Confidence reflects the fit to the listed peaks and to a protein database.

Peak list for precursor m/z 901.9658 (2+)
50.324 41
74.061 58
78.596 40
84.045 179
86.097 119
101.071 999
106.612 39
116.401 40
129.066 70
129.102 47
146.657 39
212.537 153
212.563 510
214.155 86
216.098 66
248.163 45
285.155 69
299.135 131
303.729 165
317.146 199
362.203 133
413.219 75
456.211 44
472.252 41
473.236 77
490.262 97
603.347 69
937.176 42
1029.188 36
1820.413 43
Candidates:
  TSQINGIQDAATLQNTK	very likely
Molecular formula: C74H127N23O29; Calculated monoisotopic mass: 1801.9170 Da; Share of listed intensity explained: 60%; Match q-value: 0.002; Organism: Fructobacillus tropaeoli
Peaks accounted for:
  74.061 a1
  84.045 imm Q-NH3
  86.097 imm L/I
  101.071 imm Q
  129.102 y1-H2O
  248.163 y2
  285.155 internal-ING
  299.135 b3-H2O
  317.146 b3
  362.203 y3
  472.252 y4-H2O
  473.236 y4-NH3
  490.262 y4
  603.347 y5

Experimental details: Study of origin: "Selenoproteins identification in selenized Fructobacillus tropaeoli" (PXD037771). The sample comes from Fructobacillus tropaeoli. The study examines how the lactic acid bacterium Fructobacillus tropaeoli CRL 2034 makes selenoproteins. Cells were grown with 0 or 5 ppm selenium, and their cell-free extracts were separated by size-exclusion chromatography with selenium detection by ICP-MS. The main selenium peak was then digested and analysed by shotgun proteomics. Proteins were cut into peptides with trypsin. The peptide ions were fragmented by HCD; the mass spectrometer was Q Exactive HF.